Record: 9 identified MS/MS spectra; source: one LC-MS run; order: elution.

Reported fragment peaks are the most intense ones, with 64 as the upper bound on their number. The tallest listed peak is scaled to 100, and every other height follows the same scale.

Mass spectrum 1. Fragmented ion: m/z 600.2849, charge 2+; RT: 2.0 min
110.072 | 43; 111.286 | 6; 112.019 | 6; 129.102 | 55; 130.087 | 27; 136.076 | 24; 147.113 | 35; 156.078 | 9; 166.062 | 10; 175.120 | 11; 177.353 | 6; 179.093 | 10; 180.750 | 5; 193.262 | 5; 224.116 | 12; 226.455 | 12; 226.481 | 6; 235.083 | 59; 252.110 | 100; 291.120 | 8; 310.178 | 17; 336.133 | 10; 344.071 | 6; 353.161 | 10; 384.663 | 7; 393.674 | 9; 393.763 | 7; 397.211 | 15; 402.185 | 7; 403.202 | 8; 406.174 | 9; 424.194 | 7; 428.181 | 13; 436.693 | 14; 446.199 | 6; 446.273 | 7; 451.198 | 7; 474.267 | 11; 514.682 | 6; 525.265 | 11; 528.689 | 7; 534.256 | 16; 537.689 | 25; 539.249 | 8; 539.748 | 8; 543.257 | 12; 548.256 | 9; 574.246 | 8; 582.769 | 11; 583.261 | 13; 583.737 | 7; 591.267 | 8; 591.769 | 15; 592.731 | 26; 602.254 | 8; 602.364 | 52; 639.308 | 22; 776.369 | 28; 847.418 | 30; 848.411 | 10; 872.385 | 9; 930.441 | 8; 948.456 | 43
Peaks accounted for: 252.11 = b2+, 235.08 = b2-NH3+, 129.10 = y1-H2O+, 948.46 = y8+, 110.07 = H immonium, 147.11 = y1+, 847.42 = y7+, 776.37 = y6+, 130.09 = y1-NH3+, 136.08 = Y immonium, 639.31 = y5+, 310.18 = y2+, 534.26 = y9-H2O++, 397.21 = y3+, 591.77 = p-NH3++, 436.69 = b8-H2O++, 543.26 = y9++, 224.12 = a2+, 525.27 = y4+, 336.13 = b3-NH3+, 353.16 = b3+, 872.39 = b8-H2O+, 393.67 = b7-NH3++, 930.44 = y8-H2O+, 591.27 = p-H2O++, 424.19 = b4+, 402.19 = b7++
Peptide call: NHTAHNQSYK, strong, 90%
Calculated monoisotopic mass: 1198.5479 Da; Source protein: 60S ribosomal protein L29 (CFC21_007097, A0A9R1IRE7)

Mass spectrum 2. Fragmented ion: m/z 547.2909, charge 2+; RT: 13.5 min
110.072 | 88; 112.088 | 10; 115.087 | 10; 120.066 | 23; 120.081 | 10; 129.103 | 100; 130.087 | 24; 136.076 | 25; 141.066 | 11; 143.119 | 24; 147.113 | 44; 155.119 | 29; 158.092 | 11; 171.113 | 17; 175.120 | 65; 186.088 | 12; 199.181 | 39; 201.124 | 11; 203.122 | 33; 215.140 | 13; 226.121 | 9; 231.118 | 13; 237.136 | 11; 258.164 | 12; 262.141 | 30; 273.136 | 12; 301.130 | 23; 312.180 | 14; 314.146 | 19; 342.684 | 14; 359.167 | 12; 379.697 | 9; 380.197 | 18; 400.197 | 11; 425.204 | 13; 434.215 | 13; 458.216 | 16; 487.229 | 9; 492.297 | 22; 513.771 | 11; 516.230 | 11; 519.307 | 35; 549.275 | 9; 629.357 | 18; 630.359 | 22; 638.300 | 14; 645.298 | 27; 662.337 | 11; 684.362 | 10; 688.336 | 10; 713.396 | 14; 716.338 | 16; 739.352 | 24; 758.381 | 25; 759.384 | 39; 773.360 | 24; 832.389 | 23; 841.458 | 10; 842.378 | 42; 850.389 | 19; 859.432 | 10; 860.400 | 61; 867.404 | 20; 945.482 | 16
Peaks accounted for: 129.10 = y1-H2O+, 147.11 = y1+, 199.18 = a2+, 130.09 = y1-NH3+, 739.35 = y7+, 867.40 = y8+, 850.39 = y8-NH3+, 713.40 = b7-H2O+, 638.30 = y6+, 425.20 = y8-H2O++
Peptide call: LLQTSTSSEK, strong, 90%
Calculated monoisotopic mass: 1092.5663 Da

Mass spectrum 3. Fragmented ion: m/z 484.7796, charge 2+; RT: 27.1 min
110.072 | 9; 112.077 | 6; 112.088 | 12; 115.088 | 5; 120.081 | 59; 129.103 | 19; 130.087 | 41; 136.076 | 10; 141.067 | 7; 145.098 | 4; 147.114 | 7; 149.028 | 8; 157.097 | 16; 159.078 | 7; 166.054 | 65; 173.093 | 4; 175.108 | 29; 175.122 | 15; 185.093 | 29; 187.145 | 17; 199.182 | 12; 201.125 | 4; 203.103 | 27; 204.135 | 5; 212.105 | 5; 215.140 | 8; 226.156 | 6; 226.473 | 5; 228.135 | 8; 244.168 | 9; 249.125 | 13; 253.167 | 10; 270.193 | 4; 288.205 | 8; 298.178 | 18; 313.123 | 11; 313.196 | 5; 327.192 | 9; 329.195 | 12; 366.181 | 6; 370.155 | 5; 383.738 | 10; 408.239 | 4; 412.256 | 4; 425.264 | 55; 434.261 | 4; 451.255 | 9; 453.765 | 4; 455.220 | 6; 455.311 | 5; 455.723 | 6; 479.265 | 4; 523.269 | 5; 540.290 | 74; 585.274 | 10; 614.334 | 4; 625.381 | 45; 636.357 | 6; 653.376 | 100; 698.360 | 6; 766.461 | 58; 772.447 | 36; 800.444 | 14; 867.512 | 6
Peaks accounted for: 653.38 = y5+, 540.29 = y4+, 766.46 = y6+, 425.26 = y3+, 175.11 = a2+, 185.09 = b2-H2O+, 203.10 = b2+, 298.18 = b3-H2O+, 187.15 = TL-CO internal, 175.12 = y1+, 112.09 = R-NH3 immonium, 383.74 = y6++, 110.07 = H immonium, 327.19 = y5++, 215.14 = TL internal, 288.21 = y2+, 867.51 = y7+, 636.36 = y5-NH3+, 366.18 = LDH internal, 523.27 = y4-NH3+, 270.19 = y2-H2O+, 408.24 = y3-NH3+, 479.27 = LLDH internal, 434.26 = y7++
Peptide call: TTLLDHIR, very strong, 99%
Calculated monoisotopic mass: 967.5451 Da

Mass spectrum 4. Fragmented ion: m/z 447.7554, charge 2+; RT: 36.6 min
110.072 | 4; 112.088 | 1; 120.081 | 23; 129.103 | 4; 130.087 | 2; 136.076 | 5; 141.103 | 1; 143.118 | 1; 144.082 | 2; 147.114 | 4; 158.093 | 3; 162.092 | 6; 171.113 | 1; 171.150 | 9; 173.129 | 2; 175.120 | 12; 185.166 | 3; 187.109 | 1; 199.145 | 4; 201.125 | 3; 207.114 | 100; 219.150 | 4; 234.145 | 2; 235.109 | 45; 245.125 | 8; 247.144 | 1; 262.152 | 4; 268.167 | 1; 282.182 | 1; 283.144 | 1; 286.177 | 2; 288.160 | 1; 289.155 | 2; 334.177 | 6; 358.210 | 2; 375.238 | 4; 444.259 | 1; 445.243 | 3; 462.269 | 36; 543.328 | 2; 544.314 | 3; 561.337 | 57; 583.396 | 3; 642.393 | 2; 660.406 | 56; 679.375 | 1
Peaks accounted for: 207.11 = a2+, 561.34 = y5+, 660.41 = y6+, 235.11 = b2+, 462.27 = y4+, 120.08 = F immonium, 175.12 = y1+, 171.15 = VV-CO internal, 245.13 = y2-NH3+, 334.18 = b3+, 375.24 = y3+, 219.15 = FV-CO internal, 262.15 = y2+, 199.15 = VV internal, 158.09 = y1-NH3+, 445.24 = y4-NH3+, 201.13 = SL internal, 544.31 = y5-NH3+, 358.21 = y3-NH3+, 543.33 = y5-H2O+, 173.13 = SL-CO internal, 286.18 = VVS internal, 642.39 = y6-H2O+, 187.11 = VS internal, 247.14 = FV internal, 112.09 = R-NH3 immonium, 444.26 = y4-H2O+, 268.17 = VVS-H2O internal
Peptide call: SFVVSLSR, very strong, 99%
Calculated monoisotopic mass: 893.4971 Da

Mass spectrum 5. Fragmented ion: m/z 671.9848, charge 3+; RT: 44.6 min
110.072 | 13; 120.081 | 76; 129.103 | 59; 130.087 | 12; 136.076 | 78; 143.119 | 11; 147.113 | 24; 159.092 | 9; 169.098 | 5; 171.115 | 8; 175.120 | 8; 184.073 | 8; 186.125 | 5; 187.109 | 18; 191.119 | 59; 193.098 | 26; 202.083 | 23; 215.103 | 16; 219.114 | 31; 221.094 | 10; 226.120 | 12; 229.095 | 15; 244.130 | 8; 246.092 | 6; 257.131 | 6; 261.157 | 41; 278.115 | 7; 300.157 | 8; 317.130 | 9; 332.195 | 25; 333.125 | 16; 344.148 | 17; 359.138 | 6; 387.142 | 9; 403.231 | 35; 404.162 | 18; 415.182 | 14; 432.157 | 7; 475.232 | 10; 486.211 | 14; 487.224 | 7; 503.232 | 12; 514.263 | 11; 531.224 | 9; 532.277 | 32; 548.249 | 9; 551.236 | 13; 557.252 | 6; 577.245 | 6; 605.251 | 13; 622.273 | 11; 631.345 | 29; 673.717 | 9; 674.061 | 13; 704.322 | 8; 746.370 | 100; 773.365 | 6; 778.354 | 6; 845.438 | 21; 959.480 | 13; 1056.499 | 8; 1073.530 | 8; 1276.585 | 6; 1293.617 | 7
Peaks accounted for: 746.37 = y7+, 136.08 = Y immonium, 120.08 = F immonium, 129.10 = y1-H2O+, 191.12 = a2+, 261.16 = y2+, 403.23 = y4+, 532.28 = y5+, 219.11 = b2+, 631.35 = y6+, 193.10 = GY-CO internal, 332.20 = y3+, 147.11 = y1+, 202.08 = SN internal, 845.44 = y8+, 404.16 = SNMA internal, 187.11 = VD-CO internal, 344.15 = DVE internal, 215.10 = VD internal, 333.13 = SNM internal, 229.10 = NN internal, 415.18 = DVEA internal, 551.24 = b5+, 959.48 = y9+, 130.09 = y1-NH3+, 622.27 = b6+, 514.26 = y5-H2O+, 143.12 = AV-CO internal, 221.09 = GY internal, 317.13 = NMA internal, 171.12 = AV internal, 1073.53 = y10+, 184.07 = SN-H2O internal, 1056.50 = y10-NH3+, 300.16 = VEA internal, 244.13 = y2-NH3+, 1293.62 = y12+, 278.12 = YN internal, 246.09 = NM internal, 778.35 = b8+, 1276.59 = y12-NH3+
Peptide call: AFSNMAVGYNNVDVEAANK, very strong, 99%
Calculated monoisotopic mass: 2012.9262 Da

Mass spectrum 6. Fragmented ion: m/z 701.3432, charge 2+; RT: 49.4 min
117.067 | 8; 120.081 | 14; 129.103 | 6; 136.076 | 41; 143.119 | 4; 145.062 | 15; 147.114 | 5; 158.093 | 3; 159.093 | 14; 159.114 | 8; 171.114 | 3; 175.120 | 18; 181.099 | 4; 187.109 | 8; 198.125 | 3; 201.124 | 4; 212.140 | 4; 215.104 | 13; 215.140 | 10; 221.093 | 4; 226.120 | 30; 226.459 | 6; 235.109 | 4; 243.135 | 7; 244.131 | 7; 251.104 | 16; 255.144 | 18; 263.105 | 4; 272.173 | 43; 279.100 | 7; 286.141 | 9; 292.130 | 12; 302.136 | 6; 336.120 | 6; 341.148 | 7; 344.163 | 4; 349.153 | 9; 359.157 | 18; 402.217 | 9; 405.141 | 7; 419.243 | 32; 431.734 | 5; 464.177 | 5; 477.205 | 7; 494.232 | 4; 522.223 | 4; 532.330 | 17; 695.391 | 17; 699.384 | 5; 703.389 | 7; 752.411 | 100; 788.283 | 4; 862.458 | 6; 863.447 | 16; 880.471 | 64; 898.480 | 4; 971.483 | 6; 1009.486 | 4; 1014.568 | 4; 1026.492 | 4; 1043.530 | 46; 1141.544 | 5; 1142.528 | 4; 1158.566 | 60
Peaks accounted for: 752.41 = y6+, 880.47 = y7+, 1158.57 = y9+, 1043.53 = y8+, 272.17 = y2+, 136.08 = Y immonium, 419.24 = y3+, 226.12 = b3-H2O+, 175.12 = y1+, 359.16 = b4+, 255.14 = y2-NH3+, 532.33 = y4+, 695.39 = y5+, 251.10 = DY-CO internal, 863.45 = y7-NH3+, 145.06 = b2+, 120.08 = F immonium, 215.10 = VD internal, 292.13 = YQ internal, 349.15 = YQG internal, 402.22 = y3-NH3+, 117.07 = a2+, 187.11 = SV internal, 159.11 = SV-CO internal, 279.10 = DY internal, 341.15 = b4-H2O+, 244.13 = b3+, 302.14 = SVD internal, 1141.54 = y9-NH3+, 464.18 = DYQG internal, 221.09 = GY internal, 522.22 = b5+, 158.09 = y1-NH3+
Peptide call: GSVDYQGYIFPR, very strong, 99%
Calculated monoisotopic mass: 1400.6725 Da

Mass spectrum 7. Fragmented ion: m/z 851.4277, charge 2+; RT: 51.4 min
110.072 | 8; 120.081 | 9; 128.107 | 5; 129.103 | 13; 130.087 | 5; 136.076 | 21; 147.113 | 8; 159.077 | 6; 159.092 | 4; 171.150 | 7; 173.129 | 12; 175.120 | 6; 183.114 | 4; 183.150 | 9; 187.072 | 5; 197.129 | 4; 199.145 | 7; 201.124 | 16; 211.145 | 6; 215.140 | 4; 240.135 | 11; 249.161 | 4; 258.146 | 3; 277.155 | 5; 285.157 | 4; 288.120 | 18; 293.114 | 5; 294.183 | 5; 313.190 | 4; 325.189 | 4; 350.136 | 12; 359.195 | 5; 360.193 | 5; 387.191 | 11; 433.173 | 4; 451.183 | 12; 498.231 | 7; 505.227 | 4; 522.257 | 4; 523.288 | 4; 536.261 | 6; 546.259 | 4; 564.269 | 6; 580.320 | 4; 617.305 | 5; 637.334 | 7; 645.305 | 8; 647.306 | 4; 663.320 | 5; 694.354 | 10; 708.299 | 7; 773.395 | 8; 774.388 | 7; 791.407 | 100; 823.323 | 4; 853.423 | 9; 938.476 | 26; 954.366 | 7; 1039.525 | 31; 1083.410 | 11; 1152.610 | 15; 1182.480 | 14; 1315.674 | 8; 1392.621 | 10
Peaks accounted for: 791.41 = y8+, 1039.53 = y10+, 938.48 = y9+, 136.08 = Y immonium, 288.12 = TGE internal, 201.12 = b2+, 1152.61 = y11+, 129.10 = y1-H2O+, 173.13 = a2+, 350.14 = GEY internal, 451.18 = TGEY internal, 240.14 = b3-H2O+, 387.19 = b4+, 694.35 = y7+, 120.08 = F immonium, 773.40 = y8-H2O+, 147.11 = y1+, 1315.67 = y12+, 774.39 = y8-NH3+, 498.23 = PGGGTQ internal, 637.33 = y6+, 159.08 = TG internal, 187.07 = GE internal, 359.20 = a4+, 277.16 = y2-NH3+, 293.11 = EY internal, 130.09 = y1-NH3+, 294.18 = y2+, 183.11 = b2-H2O+, 523.29 = y4+, 197.13 = LT-H2O internal, 215.14 = LT internal, 258.15 = b3+
Peptide call: VTGEYLTFPGGGTQFK, very strong, 99%
Calculated monoisotopic mass: 1700.8410 Da

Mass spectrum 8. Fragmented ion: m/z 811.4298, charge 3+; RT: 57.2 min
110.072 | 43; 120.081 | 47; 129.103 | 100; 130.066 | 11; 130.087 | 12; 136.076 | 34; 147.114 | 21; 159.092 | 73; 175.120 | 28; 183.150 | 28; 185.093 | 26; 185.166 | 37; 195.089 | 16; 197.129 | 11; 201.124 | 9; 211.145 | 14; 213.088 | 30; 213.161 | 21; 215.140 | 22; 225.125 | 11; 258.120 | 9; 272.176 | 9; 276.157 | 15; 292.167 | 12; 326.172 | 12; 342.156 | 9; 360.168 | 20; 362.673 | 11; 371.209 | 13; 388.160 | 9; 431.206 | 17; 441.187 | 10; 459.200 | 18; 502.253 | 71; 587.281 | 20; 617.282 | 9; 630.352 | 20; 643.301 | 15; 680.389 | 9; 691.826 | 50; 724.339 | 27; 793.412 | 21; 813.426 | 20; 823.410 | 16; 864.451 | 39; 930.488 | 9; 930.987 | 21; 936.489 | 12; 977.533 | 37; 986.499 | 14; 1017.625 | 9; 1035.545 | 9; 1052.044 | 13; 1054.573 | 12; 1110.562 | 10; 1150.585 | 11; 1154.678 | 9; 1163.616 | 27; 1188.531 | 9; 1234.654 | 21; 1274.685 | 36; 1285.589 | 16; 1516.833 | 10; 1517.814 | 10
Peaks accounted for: 110.07 = H immonium, 175.12 = y1+, 724.34 = y6+, 587.28 = y5+, 823.41 = y7+, 211.15 = b2-NH3+, 936.49 = y8+, 1054.57 = b9+, 362.67 = y6++, 1150.59 = y10+, 1035.55 = y9+
Peptide call: KVVDLQEELDIDVLVHGEPER, strong, 90%
Calculated monoisotopic mass: 2431.2595 Da

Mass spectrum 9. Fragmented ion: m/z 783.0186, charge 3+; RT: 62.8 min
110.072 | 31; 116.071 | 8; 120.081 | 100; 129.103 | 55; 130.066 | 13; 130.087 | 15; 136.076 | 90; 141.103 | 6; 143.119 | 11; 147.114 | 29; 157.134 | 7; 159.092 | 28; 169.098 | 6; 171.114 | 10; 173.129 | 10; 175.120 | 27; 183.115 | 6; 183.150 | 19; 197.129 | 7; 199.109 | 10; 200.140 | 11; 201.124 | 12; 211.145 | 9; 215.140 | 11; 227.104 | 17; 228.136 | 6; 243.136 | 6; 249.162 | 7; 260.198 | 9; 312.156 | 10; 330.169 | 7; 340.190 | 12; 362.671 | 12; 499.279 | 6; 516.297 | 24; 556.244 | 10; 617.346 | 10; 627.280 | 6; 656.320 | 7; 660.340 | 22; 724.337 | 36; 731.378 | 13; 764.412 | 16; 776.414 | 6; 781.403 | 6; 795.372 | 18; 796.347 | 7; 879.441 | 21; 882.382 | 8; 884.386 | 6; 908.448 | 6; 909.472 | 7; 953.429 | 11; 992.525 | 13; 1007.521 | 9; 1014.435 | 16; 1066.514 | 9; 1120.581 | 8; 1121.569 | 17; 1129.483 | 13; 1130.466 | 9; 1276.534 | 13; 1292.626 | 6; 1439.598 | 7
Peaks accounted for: 120.08 = F immonium, 136.08 = Y immonium, 129.10 = y1-H2O+, 724.34 = y6+, 147.11 = y1+, 660.34 = y6-CH4SO+, 795.37 = y7+, 130.09 = y1-NH3+, 1276.53 = b11+, 1129.48 = b10+, 731.38 = y7-CH4SO+, 362.67 = y6++, 556.24 = y4+, 1007.52 = y9-CH4SO+, 1439.60 = b12+, 884.39 = b7+, 908.45 = y8+, 627.28 = y5+
Peptide call: KYDFDNTMGGFYIAPAFM[Oxidation]DK, strong, 90%
Calculated monoisotopic mass: 2346.0337 Da
Apparently also in the isolation window: YHANGLDNEPIEIDFTPPFR, 3+, precursor 782.38. Ions: 175.12 = y1+, 516.30 = y4+, 617.35 = y5+, 656.32 = b6+, 764.41 = y6+, 879.44 = y7+, 992.53 = y8+, 1014.44 = b9+, 1121.57 = y9+

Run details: Digestion: trypsin. Fragmentation by HCD.